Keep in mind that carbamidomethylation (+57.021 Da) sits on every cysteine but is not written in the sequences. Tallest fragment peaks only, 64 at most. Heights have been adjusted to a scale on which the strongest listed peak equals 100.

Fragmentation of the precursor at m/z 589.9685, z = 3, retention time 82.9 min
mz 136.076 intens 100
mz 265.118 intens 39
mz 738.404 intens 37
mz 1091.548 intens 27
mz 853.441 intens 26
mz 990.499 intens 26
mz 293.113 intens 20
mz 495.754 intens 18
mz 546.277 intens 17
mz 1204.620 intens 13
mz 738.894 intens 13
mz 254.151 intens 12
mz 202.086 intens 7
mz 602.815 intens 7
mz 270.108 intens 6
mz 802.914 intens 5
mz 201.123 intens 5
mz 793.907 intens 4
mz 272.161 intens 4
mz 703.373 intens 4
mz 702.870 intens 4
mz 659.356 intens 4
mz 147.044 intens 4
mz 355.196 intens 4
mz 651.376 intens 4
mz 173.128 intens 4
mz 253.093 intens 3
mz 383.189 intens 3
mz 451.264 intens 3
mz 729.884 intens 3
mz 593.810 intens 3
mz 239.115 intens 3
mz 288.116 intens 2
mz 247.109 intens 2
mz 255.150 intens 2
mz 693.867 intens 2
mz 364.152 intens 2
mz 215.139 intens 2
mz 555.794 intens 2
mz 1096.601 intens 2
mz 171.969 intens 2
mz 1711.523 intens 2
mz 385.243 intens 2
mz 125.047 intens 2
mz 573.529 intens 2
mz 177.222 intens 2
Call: YEASILTHDSSIRYL (very strong, 99%)
Modifications: none | Molecular formula: C79H122N20O26 | Monoisotopic mass: 1766.8839 Da | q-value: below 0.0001 | Protein: Fibrinogen gamma chain (FGG, P02679) | Protein positions: 122-136 | Organism: Homo sapiens | Measured neutral mass: 1766.884 Da | Residues the ladder does not order: S11-I12, R13-L15
Peak identities: 451.26 -> y3; 651.38 -> y5; 738.40 -> y6; 853.44 -> y7; 990.50 -> y8; 495.75 -> y8^2+; 1091.55 -> y9; 546.28 -> y9^2+; 1204.62 -> y10; 602.82 -> y10^2+; 659.36 -> y11^2+; 702.87 -> y12^2+; 802.91 -> y14^2+; 293.11 -> b2; 364.15 -> b3; 593.81 -> y10-H2O^2+; 693.87 -> y12-H2O^2+; 729.88 -> y13-NH3^2+; 793.91 -> y14-H2O^2+; 265.12 -> a2; 173.13 -> SI-CO internal; 201.12 -> SI internal; 215.14 -> LT internal; 239.12 -> TH internal; 253.09 -> HD internal; 254.15 -> ASI-H2O internal; 270.11 -> EAS-H2O internal; 272.16 -> ASI internal; 288.12 -> EAS internal; 385.24 -> ASIL internal; 136.08 -> Y immonium; 703.37 -> y12^2+ iso1

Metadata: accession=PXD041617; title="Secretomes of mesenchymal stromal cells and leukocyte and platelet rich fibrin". The sample comes from Homo sapiens. Recorded for this sample: material: L-PRF conditioned medium; extract: conditioned medium, 3 kDa ultrafiltration. Peptides were generated by digestion with trypsin. The instrument in this experiment was LTQ Orbitrap Elite; ions were fragmented by HCD.